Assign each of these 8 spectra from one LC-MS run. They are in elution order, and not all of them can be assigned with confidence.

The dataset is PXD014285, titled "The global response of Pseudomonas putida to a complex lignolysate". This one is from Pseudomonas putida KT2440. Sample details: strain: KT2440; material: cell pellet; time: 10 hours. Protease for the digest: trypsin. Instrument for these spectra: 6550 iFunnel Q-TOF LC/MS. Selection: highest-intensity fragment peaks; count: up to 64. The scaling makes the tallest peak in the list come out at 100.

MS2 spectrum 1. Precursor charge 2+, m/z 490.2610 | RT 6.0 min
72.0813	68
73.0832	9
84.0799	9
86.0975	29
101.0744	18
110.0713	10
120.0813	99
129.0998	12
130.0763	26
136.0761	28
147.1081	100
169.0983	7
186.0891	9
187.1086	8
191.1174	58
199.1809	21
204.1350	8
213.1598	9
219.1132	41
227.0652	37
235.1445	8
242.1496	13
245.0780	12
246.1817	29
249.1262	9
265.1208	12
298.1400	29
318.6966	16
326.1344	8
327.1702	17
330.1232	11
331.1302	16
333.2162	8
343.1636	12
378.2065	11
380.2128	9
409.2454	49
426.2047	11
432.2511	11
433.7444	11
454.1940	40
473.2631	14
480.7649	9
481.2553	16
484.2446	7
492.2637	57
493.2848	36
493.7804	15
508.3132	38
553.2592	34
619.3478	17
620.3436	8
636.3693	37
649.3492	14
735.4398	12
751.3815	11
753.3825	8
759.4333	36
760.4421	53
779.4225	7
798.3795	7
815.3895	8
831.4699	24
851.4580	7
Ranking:
1. EDVQVYVK	90%
Theoretical neutral mass: 978.5022 Da
Mass error: +5.3 ppm
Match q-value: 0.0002
Protein match: Acetyltransferase component of pyruvate dehydrogenase complex (aceF, Q88QZ6)
Stretches of unproven order: E1-D2, V7-K8
Peak identities: 246.1817 (y2), 409.2454 (y3), 508.3132 (y4), 636.3693 (y5), 735.4398 (y6), 245.0780 (b2), 619.3478 (y5-NH3), 227.0652 (b2-H2O), 326.1344 (b3-H2O), 454.1940 (b4-H2O), 553.2592 (b5-H2O), 815.3895 (b7-H2O), 481.2553 (p-H2O++), 343.1636 (internal DVQ), 72.0813 (V immonium), 84.0799 (K-NH3 immonium), 136.0761 (Y immonium), 73.0832 (V immonium isotope)

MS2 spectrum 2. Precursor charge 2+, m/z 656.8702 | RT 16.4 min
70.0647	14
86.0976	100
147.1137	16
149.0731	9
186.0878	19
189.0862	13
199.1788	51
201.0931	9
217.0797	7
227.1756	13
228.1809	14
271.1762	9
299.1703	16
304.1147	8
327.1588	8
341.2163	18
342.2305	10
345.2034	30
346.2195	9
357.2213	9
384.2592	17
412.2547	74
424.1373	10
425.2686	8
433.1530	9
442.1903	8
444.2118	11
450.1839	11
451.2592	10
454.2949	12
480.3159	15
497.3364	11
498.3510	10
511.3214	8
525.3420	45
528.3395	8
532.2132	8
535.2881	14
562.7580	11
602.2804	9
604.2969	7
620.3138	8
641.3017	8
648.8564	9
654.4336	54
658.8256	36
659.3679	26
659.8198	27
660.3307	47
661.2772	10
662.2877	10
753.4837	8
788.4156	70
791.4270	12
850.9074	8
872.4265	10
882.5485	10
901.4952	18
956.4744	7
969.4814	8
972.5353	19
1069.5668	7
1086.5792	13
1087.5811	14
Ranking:
1. LINALPASADISK	99%
Theoretical neutral mass: 1311.7398 Da
Mass error: -10.6 ppm
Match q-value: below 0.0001
Protein match: Arginine--tRNA ligase (argS, Q88CU1)
Stretches of unproven order: P6-A7, S8-S12
Peak identities: 147.1137 (y1), 620.3138 (y6), 788.4156 (y8), 901.4952 (y9), 451.2592 (y9++), 972.5353 (y10), 1086.5792 (y11), 227.1756 (b2), 341.2163 (b3), 412.2547 (b4), 525.3420 (b5), 1069.5668 (y11-NH3), 535.2881 (y11-NH3++), 199.1788 (a2), 384.2592 (a4), 186.0878 (internal NA), 299.1703 (internal INA), 442.1903 (internal PASAD), 70.0647 (P immonium), 86.0976 (L/I immonium), 1087.5811 (y11 isotope)

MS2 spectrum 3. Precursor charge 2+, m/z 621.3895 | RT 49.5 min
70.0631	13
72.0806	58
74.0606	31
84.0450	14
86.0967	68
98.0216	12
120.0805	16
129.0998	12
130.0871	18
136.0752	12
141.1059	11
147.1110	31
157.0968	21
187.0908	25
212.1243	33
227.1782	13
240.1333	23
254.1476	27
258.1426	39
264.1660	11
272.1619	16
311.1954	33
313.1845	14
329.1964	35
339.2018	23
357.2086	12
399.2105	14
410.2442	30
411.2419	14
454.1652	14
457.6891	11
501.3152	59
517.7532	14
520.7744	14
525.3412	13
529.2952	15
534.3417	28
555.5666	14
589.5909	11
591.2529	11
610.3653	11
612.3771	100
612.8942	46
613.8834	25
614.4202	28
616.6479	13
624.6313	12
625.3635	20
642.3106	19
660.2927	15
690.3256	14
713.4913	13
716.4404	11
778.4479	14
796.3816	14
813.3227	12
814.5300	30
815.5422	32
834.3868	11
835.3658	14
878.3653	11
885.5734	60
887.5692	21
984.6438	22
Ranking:
1. VGTVATVLQLLK	99%
Theoretical neutral mass: 1240.7755 Da
Mass error: -8.9 ppm
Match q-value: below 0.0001
Protein match: Lon protease (lon-II, Q88KI8)
Stretches of unproven order: V1-G2, L8-L11
Peak identities: 147.1110 (y1), 614.4202 (y5), 713.4913 (y6), 814.5300 (y7), 885.5734 (y8), 984.6438 (y9), 157.0968 (b2), 258.1426 (b3), 357.2086 (b4), 529.2952 (b6), 130.0871 (y1-NH3), 534.3417 (y10-H2O++), 240.1333 (b3-H2O), 339.2018 (b4-H2O), 410.2442 (b5-H2O), 610.3653 (b7-H2O), 129.0998 (a2), 612.3771 (p-H2O++), 72.0806 (V immonium), 74.0606 (T immonium), 84.0450 (Q-NH3 immonium), 86.0967 (L/I immonium)

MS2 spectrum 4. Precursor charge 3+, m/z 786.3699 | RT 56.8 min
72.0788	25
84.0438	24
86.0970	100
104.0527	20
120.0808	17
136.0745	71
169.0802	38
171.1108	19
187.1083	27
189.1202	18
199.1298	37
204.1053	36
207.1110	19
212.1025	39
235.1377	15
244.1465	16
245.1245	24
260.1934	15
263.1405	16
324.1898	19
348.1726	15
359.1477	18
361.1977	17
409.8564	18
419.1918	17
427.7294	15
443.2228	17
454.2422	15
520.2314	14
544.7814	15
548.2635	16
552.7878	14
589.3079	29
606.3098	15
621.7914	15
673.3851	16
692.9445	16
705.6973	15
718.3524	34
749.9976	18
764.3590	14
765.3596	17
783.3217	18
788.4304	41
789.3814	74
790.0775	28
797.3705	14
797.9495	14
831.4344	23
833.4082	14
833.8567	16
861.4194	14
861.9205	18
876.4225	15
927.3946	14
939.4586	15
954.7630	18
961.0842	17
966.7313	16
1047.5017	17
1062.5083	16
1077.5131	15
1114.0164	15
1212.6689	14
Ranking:
1. EGYLGPFPAYSQSEIEDIWR	90%
Theoretical neutral mass: 2356.1012 Da
Mass error: -5.6 ppm
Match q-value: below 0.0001
Protein match: Syringomycin biosynthesis enzyme 2 (syrB, Q88GE1)
Stretches of unproven order: E1-G5, P6-F7, A9-Q12, S13-E14, D17-I18, W19-R20
Peak identities: 361.1977 (y2), 589.3079 (y4), 718.3524 (y5), 831.4344 (y6), 1047.5017 (y8), 797.3705 (y13++), 520.2314 (b5), 764.3590 (b7), 861.4194 (b8), 861.9205 (y14-H2O++), 1077.5131 (b10-H2O), 419.1918 (internal PAYS), 84.0438 (E-H2O immonium), 86.0970 (L/I immonium), 120.0808 (F immonium), 136.0745 (Y immonium)

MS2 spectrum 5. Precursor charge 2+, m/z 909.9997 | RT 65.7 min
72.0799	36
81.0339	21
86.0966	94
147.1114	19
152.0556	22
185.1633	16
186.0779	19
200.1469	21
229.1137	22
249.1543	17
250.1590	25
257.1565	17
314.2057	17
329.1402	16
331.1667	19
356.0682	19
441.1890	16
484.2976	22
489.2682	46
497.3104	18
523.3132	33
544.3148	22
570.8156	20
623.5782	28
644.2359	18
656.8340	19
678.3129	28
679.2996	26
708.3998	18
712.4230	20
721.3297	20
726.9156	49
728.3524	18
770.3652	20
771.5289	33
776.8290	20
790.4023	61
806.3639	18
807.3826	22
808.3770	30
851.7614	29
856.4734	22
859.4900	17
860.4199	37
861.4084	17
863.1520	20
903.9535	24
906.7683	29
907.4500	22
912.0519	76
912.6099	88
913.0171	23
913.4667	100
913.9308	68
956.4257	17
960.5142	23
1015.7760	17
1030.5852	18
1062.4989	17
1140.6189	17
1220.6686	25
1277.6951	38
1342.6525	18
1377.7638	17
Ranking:
1. LDTLVGIFGIGMLPTGSK	90%
Theoretical neutral mass: 1817.9961 Da
Mass error: -6.2 ppm
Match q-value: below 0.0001
Protein match: Glycine--tRNA ligase beta subunit (glyS, Q88RR9)
Stretches of unproven order: L1-D2, T3-V5, G9-I10, G11-L13, P14-S17
Peak identities: 147.1114 (y1), 489.2682 (y5), 790.4023 (y8), 960.5142 (y10), 1220.6686 (y12), 1277.6951 (y13), 229.1137 (b2), 712.4230 (b7), 859.4900 (b8), 314.2057 (internal TLV), 72.0799 (V immonium), 86.0966 (L/I immonium)

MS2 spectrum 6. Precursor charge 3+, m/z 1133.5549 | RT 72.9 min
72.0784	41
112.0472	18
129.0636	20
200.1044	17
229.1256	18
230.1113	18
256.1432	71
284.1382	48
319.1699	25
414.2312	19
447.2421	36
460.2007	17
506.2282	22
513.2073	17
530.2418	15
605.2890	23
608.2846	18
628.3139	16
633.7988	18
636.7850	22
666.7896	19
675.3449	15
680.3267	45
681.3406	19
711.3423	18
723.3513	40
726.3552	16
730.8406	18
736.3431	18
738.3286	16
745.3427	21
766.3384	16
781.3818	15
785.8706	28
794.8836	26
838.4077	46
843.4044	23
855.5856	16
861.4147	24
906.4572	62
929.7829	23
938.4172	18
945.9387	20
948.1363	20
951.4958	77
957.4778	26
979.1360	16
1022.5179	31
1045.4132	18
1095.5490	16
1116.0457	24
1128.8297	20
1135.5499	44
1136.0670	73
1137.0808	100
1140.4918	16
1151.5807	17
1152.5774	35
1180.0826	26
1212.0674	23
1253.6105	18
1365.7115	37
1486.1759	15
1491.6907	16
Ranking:
1. VSEAHAQPYYNVEVPWYTLEAIYDLQSGR	80%
2. VSEAHAQPYYNVQVPWYTLEAIYDLQSGR selected as M+1	10%
Peak identities for the leading candidate: 319.1699 (y3), 447.2421 (y4), 675.3449 (y6), 838.4077 (y7), 951.4958 (y8), 1022.5179 (y9), 1151.5807 (y10), 1365.7115 (y12), 906.4572 (y15++), 723.3513 (b7), 680.3267 (b12++), 506.2282 (b5-H2O), 736.3431 (b13-NH3++), 785.8706 (b14-NH3++), 1116.0457 (b19-NH3++), 1180.0826 (b20-H2O++), 72.0784 (V immonium)

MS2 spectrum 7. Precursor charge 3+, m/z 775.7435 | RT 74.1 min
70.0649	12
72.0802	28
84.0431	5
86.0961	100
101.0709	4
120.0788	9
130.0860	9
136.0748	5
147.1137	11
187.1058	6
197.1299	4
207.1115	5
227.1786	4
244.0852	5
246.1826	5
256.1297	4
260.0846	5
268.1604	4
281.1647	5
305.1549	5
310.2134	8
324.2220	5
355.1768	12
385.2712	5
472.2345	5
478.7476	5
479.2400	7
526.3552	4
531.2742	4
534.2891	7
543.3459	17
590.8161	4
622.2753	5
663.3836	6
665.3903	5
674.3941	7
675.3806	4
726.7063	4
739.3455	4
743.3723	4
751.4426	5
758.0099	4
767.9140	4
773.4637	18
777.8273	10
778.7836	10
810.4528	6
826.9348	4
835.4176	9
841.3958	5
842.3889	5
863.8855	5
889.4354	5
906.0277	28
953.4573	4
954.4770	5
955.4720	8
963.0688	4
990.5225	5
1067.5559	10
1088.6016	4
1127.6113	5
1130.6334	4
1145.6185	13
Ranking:
1. MPNLGAGEALLIGDSLVMPSLVK	90%
Theoretical neutral mass: 2324.2484 Da
Mass error: -17.1 ppm
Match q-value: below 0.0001
Protein match: Helicase HerA central domain-containing protein (PP_4448, Q88EL4)
Stretches of unproven order: M1-A9, D14-L16, P19-L21
Peak identities: 147.1137 (y1), 246.1826 (y2), 543.3459 (y5), 674.3941 (y6), 773.4637 (y7), 1088.6016 (y10), 1145.6185 (y11), 841.3958 (b9), 954.4770 (b10), 1067.5559 (b11), 130.0860 (y1-NH3), 1127.6113 (y11-H2O), 227.1786 (internal LL), 70.0649 (P immonium), 72.0802 (V immonium), 86.0961 (L/I immonium)

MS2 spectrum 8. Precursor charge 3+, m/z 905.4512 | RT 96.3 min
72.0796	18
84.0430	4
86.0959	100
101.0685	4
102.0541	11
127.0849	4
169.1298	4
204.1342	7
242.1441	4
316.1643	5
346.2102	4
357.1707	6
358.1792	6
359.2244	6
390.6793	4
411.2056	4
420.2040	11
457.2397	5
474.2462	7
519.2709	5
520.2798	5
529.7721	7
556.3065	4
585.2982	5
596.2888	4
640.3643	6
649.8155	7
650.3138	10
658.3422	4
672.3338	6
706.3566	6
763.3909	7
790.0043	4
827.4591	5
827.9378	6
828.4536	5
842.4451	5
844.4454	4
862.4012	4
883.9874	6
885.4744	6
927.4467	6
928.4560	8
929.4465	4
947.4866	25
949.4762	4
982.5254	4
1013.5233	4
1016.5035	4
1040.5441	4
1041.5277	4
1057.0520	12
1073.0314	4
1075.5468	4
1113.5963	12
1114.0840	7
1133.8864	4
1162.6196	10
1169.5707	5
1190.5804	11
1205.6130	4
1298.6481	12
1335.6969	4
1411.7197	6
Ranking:
1. LPDEVELMIEELLDQPMTVVESGK	90%
Theoretical neutral mass: 2713.3442 Da
Mass error: -4.6 ppm
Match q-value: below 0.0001
Protein match: Phosphoglucosamine mutase (glmM, Q88DV3)
Stretches of unproven order: L1-E6, L7-M8, E11-L12, P16-V19, E21-S22, G23-K24
Peak identities: 204.1342 (y2), 420.2040 (y4), 519.2709 (y5), 947.4866 (y9), 474.2462 (y9++), 1075.5468 (y10), 1190.5804 (y11), 1016.5035 (y18++), 927.4467 (b8), 1040.5441 (b9), 1169.5707 (b10), 1411.7197 (b12), 529.7721 (y10-NH3++), 72.0796 (V immonium), 84.0430 (E-H2O immonium), 86.0959 (L/I immonium), 102.0541 (E immonium)
Probably mixed in: AMLQDIAVLTGGQVISEEIGLSLETATLEHLGNAK, 4+, precursor 906.23. Ions: 672.3338 (b6), 842.4451 (b8), 982.5254 (y9), 1113.5963 (b11)